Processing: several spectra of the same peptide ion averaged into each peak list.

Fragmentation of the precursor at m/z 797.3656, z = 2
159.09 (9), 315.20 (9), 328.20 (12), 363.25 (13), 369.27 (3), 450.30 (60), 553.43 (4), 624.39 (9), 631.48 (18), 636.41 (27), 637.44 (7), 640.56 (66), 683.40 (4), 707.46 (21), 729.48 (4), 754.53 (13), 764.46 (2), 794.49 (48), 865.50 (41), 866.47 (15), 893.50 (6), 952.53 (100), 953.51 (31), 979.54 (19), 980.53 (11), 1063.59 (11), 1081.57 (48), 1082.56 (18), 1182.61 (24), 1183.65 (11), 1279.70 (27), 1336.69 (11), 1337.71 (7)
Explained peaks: 363.25 (y3 +TDK); 450.30 (y4 +S); 636.41 (y6 +SV); 707.46 (y7 +A); 794.49 (y8 +S); 865.50 (y9 +A); 952.53 (y10 +S); 1081.57 (y11 +E); 1182.61 (y12 +T); 1279.70 (y13 +P); 640.56 (y13^2+); 1336.69 (y14 +G); 315.20 (b4); 729.48 (b8); 1063.59 (y11-H2O); 631.48 (y13-H2O^2+); 624.39 (b7-H2O); 159.09 (a2); 637.44 (y6 M+1); 866.47 (y9 M+1); 953.51 (y10 M+1); 1082.56 (y11 M+1); 1183.65 (y12 M+1); 1337.71 (y14 M+1)
Candidates, best first:
1. ADAGPTESASASVSTDK - 99%
Modifications: none; Elemental formula: C63H104N18O30; Share of listed intensity explained: 89%

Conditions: Sample origin: Zea mays. Spectra were acquired by HCD fragmentation. Fragment m/z values are accurate only to about 0.5.